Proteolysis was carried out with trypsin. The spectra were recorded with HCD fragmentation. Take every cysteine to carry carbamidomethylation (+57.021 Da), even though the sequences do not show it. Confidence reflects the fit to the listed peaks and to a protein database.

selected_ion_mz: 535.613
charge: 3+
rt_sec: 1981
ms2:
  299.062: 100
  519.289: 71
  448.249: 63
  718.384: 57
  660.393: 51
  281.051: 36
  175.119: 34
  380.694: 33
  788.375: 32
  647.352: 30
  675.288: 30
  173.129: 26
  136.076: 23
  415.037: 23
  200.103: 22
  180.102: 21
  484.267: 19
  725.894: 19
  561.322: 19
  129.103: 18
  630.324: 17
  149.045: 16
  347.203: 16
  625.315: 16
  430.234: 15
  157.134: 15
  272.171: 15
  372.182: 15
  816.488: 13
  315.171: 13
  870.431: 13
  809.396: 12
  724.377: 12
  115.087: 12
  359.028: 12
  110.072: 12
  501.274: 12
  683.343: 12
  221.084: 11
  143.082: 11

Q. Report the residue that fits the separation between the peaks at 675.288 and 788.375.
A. Measured gap 113.087 versus residue mass 113.084: a match to leucine or isoleucine (L/I).

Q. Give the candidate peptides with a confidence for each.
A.
1. YVHM[Oxidation]QLVAQATATR [0.99]

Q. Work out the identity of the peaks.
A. y1 (175.119), y3 (347.203), y4 (448.249), y5 (519.289), y6 (647.352), y7 (718.384), b5 (675.288), b6 (788.375), y5-H2O (501.274), y6-NH3 (630.324), y6-H2O^2+ (315.171), b6-CH4SO (724.377), int AQ (200.103), H immonium (110.072), Y immonium (136.076)

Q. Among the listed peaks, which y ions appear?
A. y1, y3, y4, y5, y6 and y7.